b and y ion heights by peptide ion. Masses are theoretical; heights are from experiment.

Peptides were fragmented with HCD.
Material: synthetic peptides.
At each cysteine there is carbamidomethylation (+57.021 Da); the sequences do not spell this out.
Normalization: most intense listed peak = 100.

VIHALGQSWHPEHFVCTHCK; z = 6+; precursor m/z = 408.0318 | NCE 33
147.113	42	y1
307.143	73	y2
350.219	35	b3
353.144	11	y5++
402.678	20	y6++
421.256	15	b4
444.202	48	y3
476.212	20	y7++
484.548	22	y11+++
544.742	38	y8++
545.250	58	y4
547.276	79	b14+++
657.790	53	y10++
705.281	100	y5
726.319	18	y11++
804.349	58	y6
862.875	12	y13++
951.418	36	y7
1217.519	11	y9
1314.572	10	y10

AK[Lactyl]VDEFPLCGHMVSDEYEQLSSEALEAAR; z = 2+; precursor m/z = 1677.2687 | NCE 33
175.119	60	y1
272.160	100	b2
317.193	51	y3
446.236	47	y4
615.298	60	b5
630.357	47	y6
933.464	90	y9
1046.548	55	y10
1466.712	43	y13
1595.755	48	y14
1896.882	43	y17

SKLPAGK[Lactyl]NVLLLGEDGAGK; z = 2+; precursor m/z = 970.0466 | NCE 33
147.113	28	y1
204.134	45	y2
216.134	81	b2
275.171	13	y3
329.218	73	b3
332.193	55	y4
426.271	10	b4
447.220	34	y5
497.308	9	b5
576.262	15	y6
633.284	100	y7
746.368	69	y8
754.446	11	b7
805.941	69	y16++
859.452	53	y9
862.483	28	y17++
868.483	11	b17++
868.489	11	b8
972.536	68	y10
1071.604	19	y11
1080.641	13	b10
1185.647	32	y12
1193.725	13	b11
1385.763	11	y13
1442.785	23	y14
1513.822	21	y15
1610.875	71	y16

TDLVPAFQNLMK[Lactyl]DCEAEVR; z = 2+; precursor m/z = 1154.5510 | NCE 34
175.119	43	y1
217.082	93	b2
274.187	29	y2
330.166	100	b3
403.230	8	y3
429.234	9	b4
474.267	16	y4
603.310	8	y5

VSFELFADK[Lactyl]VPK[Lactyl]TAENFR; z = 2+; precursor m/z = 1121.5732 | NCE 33
175.119	5	y1
187.108	1	b2
322.187	2	y2
334.176	2	b3
436.230	6	y3
463.219	6	b4
565.273	3	y4
576.303	3	b5
636.310	6	y5
723.371	1	b6
737.358	7	y6
794.408	2	b7
909.435	1	b8
937.474	2	y7
1034.517	100	b17++
1034.526	100	y8
1109.551	1	b9
1133.595	23	y9
1208.620	1	b10
1333.711	15	y10
1448.738	16	y11
1519.775	21	y12
1666.844	12	y13
1779.928	3	y14

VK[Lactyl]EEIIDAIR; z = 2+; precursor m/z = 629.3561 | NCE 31
175.119	40	y1
288.203	8	y2
300.192	100	b2
359.240	34	y3
429.234	17	b3
474.267	22	y4
485.758	1	b8++
558.277	5	b4
579.822	1	y9++
587.351	29	y5
671.361	1	b5
700.435	17	y6
829.478	26	y7
958.520	30	y8

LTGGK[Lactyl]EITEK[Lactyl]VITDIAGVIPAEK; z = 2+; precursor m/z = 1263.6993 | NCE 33
147.113	9	y1
215.139	5	b2
276.155	11	y2
329.182	4	b4
347.193	7	y3
444.245	100	y4
529.298	5	b5
557.329	22	y5
656.398	2	y6
658.341	19	b6
713.419	12	y7
771.425	6	b7
784.456	9	y8
897.540	5	y9
1001.515	5	b9
1012.567	5	y10
1113.615	11	y11
1201.631	4	b10
1226.699	13	y12
1300.699	4	b11
1325.767	10	y13
1525.884	5	y14
1755.974	6	y16

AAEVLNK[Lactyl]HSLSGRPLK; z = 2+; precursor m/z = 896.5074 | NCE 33
143.081	40	b2
147.113	6	y1
260.197	2	y2
272.124	91	b3
357.250	17	y3
371.193	49	b4
484.277	15	b5
497.793	8	y9++
513.351	5	y4
570.372	17	y5
597.851	5	y10++
598.320	6	b6
654.873	17	y11++
657.404	31	y6
711.415	21	y12++
718.386	7	b13++
760.949	21	y13++
766.913	3	b14++
770.488	25	y7
798.436	19	b7
823.455	8	b15++
825.470	9	y14++
857.520	81	y8
860.989	7	y15++
935.495	12	b8
994.579	100	y9
1022.527	7	b9
1135.611	4	b10
1194.695	39	y10
1308.738	64	y11
1421.822	42	y12
1435.765	8	b13
1520.891	7	y13
1649.933	2	y14

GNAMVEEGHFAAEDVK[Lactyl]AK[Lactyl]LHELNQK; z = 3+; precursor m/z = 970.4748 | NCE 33
147.113	58	y1
172.072	97	b2
243.109	100	b3
374.149	31	b4
389.214	26	y3
631.341	46	y5
726.414	25	y11++
768.400	68	y6
1081.600	52	y8
1152.637	52	y9
1219.103	32	y20++

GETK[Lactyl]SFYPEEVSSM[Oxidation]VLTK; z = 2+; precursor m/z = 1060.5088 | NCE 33
147.113	9	y1
187.071	10	b2
248.160	10	y2
288.119	7	b3
361.245	9	y3
460.313	8	y4
488.235	6	b4
556.251	1	b9++
575.267	5	b5
607.348	6	y5
670.306	2	b11++
694.380	5	y6
722.336	4	b6
781.412	19	y7
880.481	8	y8
885.399	4	b7
916.953	6	y15++
1009.523	7	y9
1138.566	6	y10
1235.619	100	y11
1398.682	25	y12
1545.750	10	y13
1632.783	11	y14

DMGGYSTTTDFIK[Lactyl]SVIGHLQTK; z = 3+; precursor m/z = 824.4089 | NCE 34
147.113	100	y1
247.075	44	b2
304.096	46	b3
361.118	42	b4
489.303	61	y4
683.383	73	y6
796.468	81	y7
982.568	61	y9
1182.684	99	y10
1295.768	73	y11